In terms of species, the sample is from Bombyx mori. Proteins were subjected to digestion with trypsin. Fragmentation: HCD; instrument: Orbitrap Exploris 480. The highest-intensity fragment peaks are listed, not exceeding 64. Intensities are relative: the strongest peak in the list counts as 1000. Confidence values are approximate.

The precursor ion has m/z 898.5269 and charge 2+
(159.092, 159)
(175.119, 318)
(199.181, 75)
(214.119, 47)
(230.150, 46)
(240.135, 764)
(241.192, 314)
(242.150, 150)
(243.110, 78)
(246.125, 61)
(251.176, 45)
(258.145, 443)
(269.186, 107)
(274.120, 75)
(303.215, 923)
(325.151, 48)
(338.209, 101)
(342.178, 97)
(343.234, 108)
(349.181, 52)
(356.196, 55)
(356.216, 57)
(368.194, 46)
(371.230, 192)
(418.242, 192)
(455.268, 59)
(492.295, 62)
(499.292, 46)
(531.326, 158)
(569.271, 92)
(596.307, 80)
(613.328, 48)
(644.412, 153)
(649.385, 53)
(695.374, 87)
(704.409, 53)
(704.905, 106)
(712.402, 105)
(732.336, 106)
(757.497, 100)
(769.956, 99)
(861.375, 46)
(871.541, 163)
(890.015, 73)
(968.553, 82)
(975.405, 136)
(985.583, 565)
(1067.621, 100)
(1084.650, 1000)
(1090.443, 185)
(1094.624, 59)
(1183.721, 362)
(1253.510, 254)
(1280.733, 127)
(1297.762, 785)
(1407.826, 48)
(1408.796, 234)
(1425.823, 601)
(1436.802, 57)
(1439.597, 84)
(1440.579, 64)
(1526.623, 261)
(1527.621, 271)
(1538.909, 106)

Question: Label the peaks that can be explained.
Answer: 175.119 = y1 +R, 303.215 = y2 +K, 418.242 = y3 +D, 531.326 = y4 +I, 644.412 = y5 +I, 757.497 = y6 +L, 871.541 = y7 +N, 985.583 = y8 +N, 1084.650 = y9 +V, 1183.721 = y10 +V, 1297.762 = y11 +N, 649.385 = y11 2+, 1425.823 = y12 +Q, 1538.909 = y13 +I, 769.956 = y13 2+, 258.145 = b3 +GSI, 371.230 = b4 +I, 499.292 = b5 +Q, 613.328 = b6 +N, 712.402 = b7 +V, 968.553 = y8-NH3, 1067.621 = y9-NH3, 1280.733 = y11-NH3, 1408.796 = y12-NH3, 704.409 = y12-H2O 2+, 704.905 = y12-NH3 2+, 240.135 = b3-H2O, 596.307 = b6-NH3, 695.374 = b7-NH3, 230.150 = a3, 343.234 = a4, 890.015 = p-NH3 2+, 214.119 = internal-NV, 242.150 = internal-IQ, 243.110 = internal-QN, 342.178 = internal-QNV, 356.196 = internal-IQN

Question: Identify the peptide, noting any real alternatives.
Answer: GSIIQNVVNNLIIDKR
Conf.: high
Runners-up: -

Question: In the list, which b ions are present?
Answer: b3, b4, b5, b6 and b7.

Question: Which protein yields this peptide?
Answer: Low molecular mass lipoprotein PBMHPC-23 (P09338), residues 62 to 77; the same sequence is also encoded elsewhere (other genes: 2).

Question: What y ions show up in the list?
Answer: y1, y2, y3, y4, y5, y6, y7, y8, y9, y10, y11, y12 and y13.